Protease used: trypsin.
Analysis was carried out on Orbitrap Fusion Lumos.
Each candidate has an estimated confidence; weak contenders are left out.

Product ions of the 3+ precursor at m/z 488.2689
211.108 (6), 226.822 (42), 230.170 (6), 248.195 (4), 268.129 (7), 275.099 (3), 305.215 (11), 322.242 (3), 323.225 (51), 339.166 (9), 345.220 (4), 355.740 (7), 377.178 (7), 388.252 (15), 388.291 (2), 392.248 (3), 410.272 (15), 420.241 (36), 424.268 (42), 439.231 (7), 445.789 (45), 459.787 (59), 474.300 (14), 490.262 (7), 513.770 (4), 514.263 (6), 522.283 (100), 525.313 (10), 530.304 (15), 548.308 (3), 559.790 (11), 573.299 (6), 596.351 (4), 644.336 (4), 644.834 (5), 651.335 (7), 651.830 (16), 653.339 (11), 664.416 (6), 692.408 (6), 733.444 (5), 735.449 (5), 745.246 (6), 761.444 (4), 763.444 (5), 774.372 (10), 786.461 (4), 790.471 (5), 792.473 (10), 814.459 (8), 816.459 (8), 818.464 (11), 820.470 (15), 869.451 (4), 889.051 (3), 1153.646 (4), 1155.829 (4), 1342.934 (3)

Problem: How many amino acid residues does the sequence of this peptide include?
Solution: Number of residues: 10.

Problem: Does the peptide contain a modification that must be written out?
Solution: The answer is yes: a TMTpro tag on the N-terminus.

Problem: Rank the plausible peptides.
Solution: (tmtpro)-DIREDANLGR
Estimated confidence: very likely, 95%
Alternatives: n/a

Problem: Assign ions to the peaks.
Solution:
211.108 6 unknown
226.822 42 unknown
230.170 6 unknown
248.195 4 unknown
268.129 7 unknown
275.099 3 unknown
305.215 11 whole tag
322.242 3 unknown
323.225 51 unknown
339.166 9 unknown
345.220 4 y3
355.740 7 unknown
377.178 7 unknown
388.252 15 unknown
388.291 2 unknown
392.248 3 a1
410.272 15 unknown
420.241 36 b1
424.268 42 unknown
439.231 7 unknown
445.789 45 unknown
459.787 59 unknown
474.300 14 unknown
490.262 7 unknown
513.770 4 y9-17^2
514.263 6 internal-IRED
522.283 100 y9^2
525.313 10 unknown
530.304 15 y5
548.308 3 unknown
559.790 11 b7^2
573.299 6 unknown
596.351 4 unknown
644.336 4 unknown
644.834 5 unknown
651.335 7 unknown
651.830 16 unknown
653.339 11 unknown
664.416 6 unknown
692.408 6 unknown
733.444 5 unknown
735.449 5 unknown
745.246 6 unknown
761.444 4 unknown
763.444 5 unknown
774.372 10 y7
786.461 4 unknown
790.471 5 a4
792.473 10 unknown
814.459 8 unknown
816.459 8 unknown
818.464 11 b4
820.470 15 unknown
869.451 4 unknown
889.051 3 unknown
1153.646 4 unknown
1155.829 4 unknown
1342.934 3 unknown

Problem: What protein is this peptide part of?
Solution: Phytoene synthase (pys, Q6MMB1), residues 167 to 176.

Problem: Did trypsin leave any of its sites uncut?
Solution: 1, on the C-terminal side of R3.

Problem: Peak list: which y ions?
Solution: y3, y5, y7 and y9.

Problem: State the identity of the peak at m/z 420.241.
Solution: The signal at m/z 420.241 is annotated b1: the first residue (D), charge 1+.